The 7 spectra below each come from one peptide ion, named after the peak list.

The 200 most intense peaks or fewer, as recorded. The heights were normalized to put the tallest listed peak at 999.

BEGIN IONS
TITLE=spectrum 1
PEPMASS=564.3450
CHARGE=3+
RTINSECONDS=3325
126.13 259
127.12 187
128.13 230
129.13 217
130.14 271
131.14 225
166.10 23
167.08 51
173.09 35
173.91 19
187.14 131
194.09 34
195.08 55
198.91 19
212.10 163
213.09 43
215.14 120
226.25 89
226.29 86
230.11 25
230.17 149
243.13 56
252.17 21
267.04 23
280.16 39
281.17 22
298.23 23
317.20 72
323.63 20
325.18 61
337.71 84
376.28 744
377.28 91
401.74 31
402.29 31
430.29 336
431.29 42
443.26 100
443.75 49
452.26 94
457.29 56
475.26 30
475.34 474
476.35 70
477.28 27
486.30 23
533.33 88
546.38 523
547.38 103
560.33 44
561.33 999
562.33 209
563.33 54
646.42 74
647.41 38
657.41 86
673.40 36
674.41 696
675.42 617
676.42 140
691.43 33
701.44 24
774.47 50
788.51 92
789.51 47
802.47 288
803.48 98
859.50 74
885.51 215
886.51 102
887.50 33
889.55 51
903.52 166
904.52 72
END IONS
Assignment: [TMT6plex]-SLMIQTLEAVK[TMT6plex]
Confidence in the match: 99%
Chemical formula: C70[13C]8H137N15[15N]2O21S; Theoretical neutral mass: 1690.0105 Da; Explained intensity: 86%
Assignments:
126.13 → reporter
127.12 → reporter
128.13 → reporter
129.13 → reporter
130.14 → reporter
131.14 → reporter
187.14 → TL-CO internal
212.10 → QT-H2O internal
215.14 → TL internal
230.11 → QT internal
230.17 → whole tag
243.13 → LE internal
317.20 → b1
376.28 → y1
377.28 → y1 isotope
402.29 → a2
430.29 → b2
431.29 → b2 isotope
475.34 → y2
476.35 → y2 isotope
533.33 → a3
546.38 → y3
547.38 → y3 isotope
561.33 → b3
562.33 → b3 isotope
563.33 → b3 2nd isotope
646.42 → a4
657.41 → y4-H2O
674.41 → b4
675.42 → b4 isotope
676.42 → b4 2nd isotope
774.47 → a5
788.51 → y5
789.51 → y5 isotope
802.47 → b5
803.48 → b5 isotope
885.51 → b6-H2O
886.51 → b6-H2O isotope
887.50 → b6-H2O 2nd isotope
889.55 → y6
903.52 → b6
904.52 → b6 isotope

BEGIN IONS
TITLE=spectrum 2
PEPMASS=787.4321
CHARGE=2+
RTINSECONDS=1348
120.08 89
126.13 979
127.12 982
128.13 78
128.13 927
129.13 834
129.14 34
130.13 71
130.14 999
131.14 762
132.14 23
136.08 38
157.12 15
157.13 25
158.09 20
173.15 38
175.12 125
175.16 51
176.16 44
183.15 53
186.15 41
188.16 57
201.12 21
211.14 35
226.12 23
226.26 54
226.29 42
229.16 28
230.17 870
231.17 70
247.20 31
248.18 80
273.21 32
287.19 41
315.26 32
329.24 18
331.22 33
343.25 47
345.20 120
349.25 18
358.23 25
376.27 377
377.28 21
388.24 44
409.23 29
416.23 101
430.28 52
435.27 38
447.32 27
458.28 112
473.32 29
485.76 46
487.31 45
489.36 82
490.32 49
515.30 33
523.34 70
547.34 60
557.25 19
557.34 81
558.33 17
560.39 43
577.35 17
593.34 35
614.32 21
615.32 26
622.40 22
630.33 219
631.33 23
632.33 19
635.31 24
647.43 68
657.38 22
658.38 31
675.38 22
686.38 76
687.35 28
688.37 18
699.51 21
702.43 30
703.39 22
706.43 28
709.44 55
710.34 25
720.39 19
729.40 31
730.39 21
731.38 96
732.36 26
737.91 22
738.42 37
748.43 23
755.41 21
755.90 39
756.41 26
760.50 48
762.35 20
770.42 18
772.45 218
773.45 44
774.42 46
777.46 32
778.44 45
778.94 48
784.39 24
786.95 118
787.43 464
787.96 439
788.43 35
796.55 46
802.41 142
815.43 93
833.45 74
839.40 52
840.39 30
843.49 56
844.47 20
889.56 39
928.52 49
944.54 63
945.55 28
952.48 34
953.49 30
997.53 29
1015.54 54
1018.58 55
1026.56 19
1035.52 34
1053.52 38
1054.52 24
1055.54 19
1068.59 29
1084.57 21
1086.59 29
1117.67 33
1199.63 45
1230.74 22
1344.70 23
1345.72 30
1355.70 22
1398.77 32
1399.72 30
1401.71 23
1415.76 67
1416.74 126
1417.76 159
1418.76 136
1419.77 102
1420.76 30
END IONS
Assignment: [TMT6plex]-GEVDTAPQGNK[TMT6plex]
Confidence in the match: 99%
Chemical formula: C61[13C]8H114N16[15N]2O23; Theoretical neutral mass: 1572.8513 Da; Explained intensity: 64%
Assignments:
126.13 → reporter
127.12 → reporter
128.13 → reporter
128.13 → reporter
129.13 → reporter
129.14 → reporter
130.13 → reporter
130.14 → reporter
131.14 → reporter
132.14 → reporter isotope
230.17 → whole tag
231.17 → whole tag isotope
287.19 → b1
376.27 → y1
377.28 → y1 isotope
388.24 → a2
416.23 → b2
487.31 → a3
490.32 → y2
515.30 → b3
547.34 → y3
630.33 → b4
631.33 → b4 isotope
632.33 → b4 2nd isotope
658.38 → y4-NH3
731.38 → b5
755.41 → y5-NH3
772.45 → y5
773.45 → y5 isotope
774.42 → a6
778.44 → parent-H2O^2
778.94 → parent-H2O^2 isotope
784.39 → b6-H2O
787.43 → parent^2
802.41 → b6
843.49 → y6
944.54 → y7
945.55 → y7 isotope

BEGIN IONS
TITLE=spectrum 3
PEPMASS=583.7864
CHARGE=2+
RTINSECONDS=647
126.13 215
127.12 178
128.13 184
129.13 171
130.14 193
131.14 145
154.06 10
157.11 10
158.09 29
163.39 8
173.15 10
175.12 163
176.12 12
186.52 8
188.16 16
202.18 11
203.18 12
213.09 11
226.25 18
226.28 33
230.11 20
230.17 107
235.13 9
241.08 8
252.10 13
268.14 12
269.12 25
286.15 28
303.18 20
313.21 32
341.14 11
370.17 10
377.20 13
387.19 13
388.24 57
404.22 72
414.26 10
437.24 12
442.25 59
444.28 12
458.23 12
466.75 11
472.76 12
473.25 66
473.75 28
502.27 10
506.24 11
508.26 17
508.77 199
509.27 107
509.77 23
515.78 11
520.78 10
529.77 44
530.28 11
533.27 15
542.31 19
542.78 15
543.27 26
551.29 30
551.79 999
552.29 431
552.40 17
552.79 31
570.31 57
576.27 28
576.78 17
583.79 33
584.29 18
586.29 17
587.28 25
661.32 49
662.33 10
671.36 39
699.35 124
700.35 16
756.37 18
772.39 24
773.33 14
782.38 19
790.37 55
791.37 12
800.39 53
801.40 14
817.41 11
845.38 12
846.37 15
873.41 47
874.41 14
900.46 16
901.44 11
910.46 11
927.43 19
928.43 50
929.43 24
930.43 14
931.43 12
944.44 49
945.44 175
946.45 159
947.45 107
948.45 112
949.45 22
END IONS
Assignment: [TMT6plex]-M[Oxidation]EQETQR
Confidence in the match: 90%
Chemical formula: C43[13C]4H80N13[15N]O18S; Theoretical neutral mass: 1165.5600 Da; Explained intensity: 63%
Assignments:
126.13 → reporter
127.12 → reporter
128.13 → reporter
129.13 → reporter
130.14 → reporter
131.14 → reporter
157.11 → y1-H2O
158.09 → y1-NH3
175.12 → y1
176.12 → y1 isotope
230.17 → whole tag
286.15 → y2-NH3
303.18 → y2
377.20 → b1
387.19 → y3-NH3
404.22 → y3
442.25 → b2-CH4SO
506.24 → b2
533.27 → y4
551.79 → parent-CH4SO^2
552.29 → parent-CH4SO^2 isotope
552.79 → parent-CH4SO^2 2nd isotope
570.31 → b3-CH4SO
583.79 → parent^2
584.29 → parent^2 isotope
661.32 → y5
662.33 → y5 isotope
699.35 → b4-CH4SO
700.35 → b4-CH4SO isotope
773.33 → y6-NH3
790.37 → y6
800.39 → b5-CH4SO
801.40 → b5-CH4SO isotope
846.37 → b5-H2O

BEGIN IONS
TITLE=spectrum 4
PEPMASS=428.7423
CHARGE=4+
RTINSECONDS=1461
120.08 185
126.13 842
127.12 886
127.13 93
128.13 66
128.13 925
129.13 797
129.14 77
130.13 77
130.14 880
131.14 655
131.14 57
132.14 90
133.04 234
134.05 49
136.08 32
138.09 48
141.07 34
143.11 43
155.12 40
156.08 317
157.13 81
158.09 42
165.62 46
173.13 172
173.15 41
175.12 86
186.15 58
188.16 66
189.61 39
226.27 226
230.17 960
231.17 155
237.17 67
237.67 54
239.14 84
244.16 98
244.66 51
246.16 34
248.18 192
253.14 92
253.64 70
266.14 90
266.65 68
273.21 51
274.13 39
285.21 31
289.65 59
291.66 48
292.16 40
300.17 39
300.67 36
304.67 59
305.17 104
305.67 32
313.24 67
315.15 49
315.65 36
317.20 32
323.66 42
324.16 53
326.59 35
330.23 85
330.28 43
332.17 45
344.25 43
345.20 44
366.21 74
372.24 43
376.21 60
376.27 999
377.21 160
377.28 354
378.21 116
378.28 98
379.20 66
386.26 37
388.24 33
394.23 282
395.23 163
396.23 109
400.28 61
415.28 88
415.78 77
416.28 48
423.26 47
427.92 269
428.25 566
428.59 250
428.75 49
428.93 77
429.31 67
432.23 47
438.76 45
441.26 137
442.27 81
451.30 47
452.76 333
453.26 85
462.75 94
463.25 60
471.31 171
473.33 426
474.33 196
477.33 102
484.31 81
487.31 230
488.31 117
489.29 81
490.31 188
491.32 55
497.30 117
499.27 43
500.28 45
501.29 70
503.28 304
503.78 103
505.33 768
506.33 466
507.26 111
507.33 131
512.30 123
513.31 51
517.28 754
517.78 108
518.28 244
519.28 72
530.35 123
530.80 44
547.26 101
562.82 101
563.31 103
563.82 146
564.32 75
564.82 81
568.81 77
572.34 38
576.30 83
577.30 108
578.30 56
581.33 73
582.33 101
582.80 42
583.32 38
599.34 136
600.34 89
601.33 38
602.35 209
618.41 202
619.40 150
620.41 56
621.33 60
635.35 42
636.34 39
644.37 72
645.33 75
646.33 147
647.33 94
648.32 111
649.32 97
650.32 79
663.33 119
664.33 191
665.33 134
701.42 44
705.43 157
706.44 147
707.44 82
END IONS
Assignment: [TMT6plex]-DSDK[TMT6plex]EMATK[TMT6plex]
Confidence in the match: 99%
Chemical formula: C64[13C]12H129N14[15N]3O24S; Theoretical neutral mass: 1710.9431 Da; Explained intensity: 40%
Assignments:
126.13 → reporter
127.12 → reporter
127.13 → reporter
128.13 → reporter
128.13 → reporter
129.13 → reporter
129.14 → reporter
130.13 → reporter
130.14 → reporter
131.14 → reporter
131.14 → reporter
132.14 → reporter isotope
230.17 → whole tag
231.17 → whole tag isotope
317.20 → a1
345.20 → b1
376.27 → y1
377.28 → y1 isotope
378.28 → y1 2nd isotope
432.23 → b2
452.76 → b4^2
453.26 → b4^2 isotope
477.33 → y2
517.28 → b5^2
517.78 → b5^2 isotope
530.35 → y3-H2O
547.26 → b3
582.80 → b6^2

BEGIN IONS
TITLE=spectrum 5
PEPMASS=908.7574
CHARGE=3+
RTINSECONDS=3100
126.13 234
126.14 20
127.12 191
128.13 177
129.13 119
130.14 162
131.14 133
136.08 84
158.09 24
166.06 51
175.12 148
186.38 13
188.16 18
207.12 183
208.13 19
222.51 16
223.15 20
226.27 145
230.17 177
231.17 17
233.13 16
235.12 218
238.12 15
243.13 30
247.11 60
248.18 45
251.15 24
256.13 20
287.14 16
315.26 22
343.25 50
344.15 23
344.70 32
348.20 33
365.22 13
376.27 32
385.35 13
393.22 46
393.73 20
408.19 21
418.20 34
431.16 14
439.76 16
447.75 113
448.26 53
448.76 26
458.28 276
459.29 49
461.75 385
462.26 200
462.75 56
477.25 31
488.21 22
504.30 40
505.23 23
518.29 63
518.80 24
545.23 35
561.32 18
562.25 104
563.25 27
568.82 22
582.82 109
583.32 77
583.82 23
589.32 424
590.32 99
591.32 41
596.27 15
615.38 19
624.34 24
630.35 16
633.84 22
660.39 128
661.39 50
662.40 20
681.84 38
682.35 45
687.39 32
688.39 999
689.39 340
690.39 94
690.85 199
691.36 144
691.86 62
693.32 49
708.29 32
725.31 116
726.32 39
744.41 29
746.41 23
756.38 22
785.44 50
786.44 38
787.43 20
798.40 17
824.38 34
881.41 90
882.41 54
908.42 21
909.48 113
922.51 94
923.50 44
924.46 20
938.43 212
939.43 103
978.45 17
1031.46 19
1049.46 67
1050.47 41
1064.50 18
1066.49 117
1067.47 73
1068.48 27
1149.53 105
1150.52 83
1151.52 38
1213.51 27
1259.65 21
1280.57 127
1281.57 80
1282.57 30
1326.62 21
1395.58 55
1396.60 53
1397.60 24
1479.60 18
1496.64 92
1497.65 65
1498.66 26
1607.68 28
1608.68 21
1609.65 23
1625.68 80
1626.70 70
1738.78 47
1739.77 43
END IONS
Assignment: [TMT6plex]-LDMVPHLETDMM[Oxidation]QGGVYGSGGER
Confidence in the match: 95%
Chemical formula: C111[13C]4H183N30[15N]O39S3; Theoretical neutral mass: 2723.2556 Da; Explained intensity: 81%
Assignments:
126.13 → reporter
127.12 → reporter
128.13 → reporter
129.13 → reporter
130.14 → reporter
131.14 → reporter
136.08 → immonium Y
158.09 → y1-NH3
175.12 → y1
207.12 → PH-CO internal
208.13 → PH-CO internal isotope
223.15 → HL-CO internal
230.17 → whole tag
231.17 → whole tag isotope
235.12 → PH internal
243.13 → LE internal
251.15 → HL internal
287.14 → y2-NH3
315.26 → a1
343.25 → b1
344.15 → y3-NH3
348.20 → PHL internal
418.20 → y4
458.28 → b2
459.29 → b2 isotope
461.75 → b6^2
462.26 → b6^2 isotope
462.75 → b6^2 2nd isotope
477.25 → PHLE internal
488.21 → y5-NH3
505.23 → y5
518.29 → b7^2
518.80 → b7^2 isotope
545.23 → y6-NH3
561.32 → a3
562.25 → y6
563.25 → y6 isotope
582.82 → b8^2
583.32 → b8^2 isotope
583.82 → b8^2 2nd isotope
589.32 → b3
590.32 → b3 isotope
624.34 → b9-H2O^2
660.39 → a4
661.39 → a4 isotope
662.40 → a4 2nd isotope
681.84 → b10-H2O^2
682.35 → b10-H2O^2 isotope
688.39 → b4
689.39 → b4 isotope
690.39 → b4 2nd isotope
690.85 → b10^2
691.36 → b10^2 isotope
691.86 → b10^2 2nd isotope
693.32 → PHLETD internal
708.29 → y7-NH3
725.31 → y7
726.32 → y7 isotope
756.38 → b11^2
785.44 → b5
786.44 → b5 isotope
824.38 → y8
881.41 → y9
882.41 → y9 isotope
922.51 → b6
938.43 → y10
939.43 → y10 isotope
1049.46 → y11-NH3
1050.47 → y11-NH3 isotope
1066.49 → y11
1149.53 → y12-CH4SO
1213.51 → y12
1280.57 → y13-CH4SO
1281.57 → y13-CH4SO isotope
1282.57 → y13-CH4SO 2nd isotope
1496.64 → y15-CH4SO
1497.65 → y15-CH4SO isotope
1498.66 → y15-CH4SO 2nd isotope
1625.68 → y16-CH4SO
1626.70 → y16-CH4SO isotope

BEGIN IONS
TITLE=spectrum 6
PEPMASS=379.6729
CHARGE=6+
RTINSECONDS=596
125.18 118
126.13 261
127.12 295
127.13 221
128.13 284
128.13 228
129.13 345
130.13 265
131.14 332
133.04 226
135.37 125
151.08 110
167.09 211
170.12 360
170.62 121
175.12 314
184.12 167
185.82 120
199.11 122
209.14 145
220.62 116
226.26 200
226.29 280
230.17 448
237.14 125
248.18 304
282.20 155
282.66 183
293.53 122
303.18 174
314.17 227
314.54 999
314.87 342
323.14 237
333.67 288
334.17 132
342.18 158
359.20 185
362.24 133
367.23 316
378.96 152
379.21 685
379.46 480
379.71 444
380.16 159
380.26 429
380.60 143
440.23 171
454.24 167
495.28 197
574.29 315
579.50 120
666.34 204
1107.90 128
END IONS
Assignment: [TMT6plex]-HQC[Carbamidomethyl]M[Oxidation]C[Carbamidomethyl]GNTHVHPEHAGR
Confidence in the match: 90%
Chemical formula: C88[13C]4H142N33[15N]O28S3; Theoretical neutral mass: 2271.9999 Da; Explained intensity: 38%
Assignments:
126.13 → reporter
127.12 → reporter
127.13 → reporter
128.13 → reporter
128.13 → reporter
129.13 → reporter
130.13 → reporter
131.14 → reporter
133.04 → immonium C(cam)
175.12 → y1
184.12 → b1^2
220.62 → y4^2
230.17 → whole tag
303.18 → y3
333.67 → y6^2
334.17 → y6^2 isotope
367.23 → b1
440.23 → y4
495.28 → b2
666.34 → y6

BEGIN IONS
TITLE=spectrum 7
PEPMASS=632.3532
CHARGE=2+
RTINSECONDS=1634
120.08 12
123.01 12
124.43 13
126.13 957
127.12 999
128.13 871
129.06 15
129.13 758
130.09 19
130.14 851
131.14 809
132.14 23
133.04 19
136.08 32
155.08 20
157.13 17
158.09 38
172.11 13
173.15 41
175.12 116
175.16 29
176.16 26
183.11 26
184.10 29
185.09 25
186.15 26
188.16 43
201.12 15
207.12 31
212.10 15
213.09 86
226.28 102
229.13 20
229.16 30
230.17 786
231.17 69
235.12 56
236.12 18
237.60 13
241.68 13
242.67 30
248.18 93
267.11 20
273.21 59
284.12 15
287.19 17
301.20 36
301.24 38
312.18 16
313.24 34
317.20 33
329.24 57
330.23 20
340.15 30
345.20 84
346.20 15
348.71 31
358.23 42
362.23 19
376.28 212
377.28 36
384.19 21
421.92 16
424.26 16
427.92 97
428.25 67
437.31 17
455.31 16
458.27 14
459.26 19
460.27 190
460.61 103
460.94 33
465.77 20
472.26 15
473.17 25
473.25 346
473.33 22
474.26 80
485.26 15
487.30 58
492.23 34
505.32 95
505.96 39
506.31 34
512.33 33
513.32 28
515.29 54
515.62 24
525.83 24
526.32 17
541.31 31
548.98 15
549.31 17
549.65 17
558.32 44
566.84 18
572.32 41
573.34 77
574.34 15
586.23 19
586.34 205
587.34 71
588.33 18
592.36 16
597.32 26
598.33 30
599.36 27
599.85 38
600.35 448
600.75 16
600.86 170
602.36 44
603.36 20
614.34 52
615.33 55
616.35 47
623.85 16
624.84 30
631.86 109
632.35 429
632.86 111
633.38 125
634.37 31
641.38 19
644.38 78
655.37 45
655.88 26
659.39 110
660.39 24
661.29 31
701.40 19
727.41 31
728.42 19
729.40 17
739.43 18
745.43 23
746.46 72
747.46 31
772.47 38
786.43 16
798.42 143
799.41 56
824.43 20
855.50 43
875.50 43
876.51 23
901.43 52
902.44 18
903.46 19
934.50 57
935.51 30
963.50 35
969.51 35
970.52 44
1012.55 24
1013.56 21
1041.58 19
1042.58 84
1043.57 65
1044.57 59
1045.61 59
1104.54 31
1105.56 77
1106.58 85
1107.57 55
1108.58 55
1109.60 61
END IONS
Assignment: [TMT6plex]-DM[Oxidation]IGPEK[TMT6plex]
Confidence in the match: 90%
Chemical formula: C49[13C]8H96N10[15N]2O17S; Theoretical neutral mass: 1262.6946 Da; Explained intensity: 58%
Assignments:
126.13 → reporter
127.12 → reporter
128.13 → reporter
129.13 → reporter
130.14 → reporter
131.14 → reporter
132.14 → reporter isotope
230.17 → whole tag
231.17 → whole tag isotope
317.20 → a1
345.20 → b1
376.28 → y1
377.28 → y1 isotope
487.30 → y2-H2O
492.23 → b2
505.32 → y2
541.31 → b3-CH4SO
598.33 → b4-CH4SO
600.35 → parent-CH4SO^2
600.86 → parent-CH4SO^2 isotope
602.36 → y3
632.35 → parent^2
641.38 → y4-H2O
659.39 → y4
660.39 → y4 isotope
772.47 → y5
824.43 → b6-CH4SO
855.50 → y6-CH4SO

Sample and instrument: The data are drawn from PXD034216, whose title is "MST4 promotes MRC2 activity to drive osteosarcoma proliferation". Species: Homo sapiens. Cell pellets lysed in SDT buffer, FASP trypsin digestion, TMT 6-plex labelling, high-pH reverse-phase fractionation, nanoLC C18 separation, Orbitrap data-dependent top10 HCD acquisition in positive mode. Conditions of this sample: strain: SaOS-2; material: osteosarcoma cells; tmt mix: MST4 overexpression and empty vector control, three replicates each. Proteolysis was carried out with trypsin. Fragment spectra were generated by HCD and measured on Orbitrap Fusion.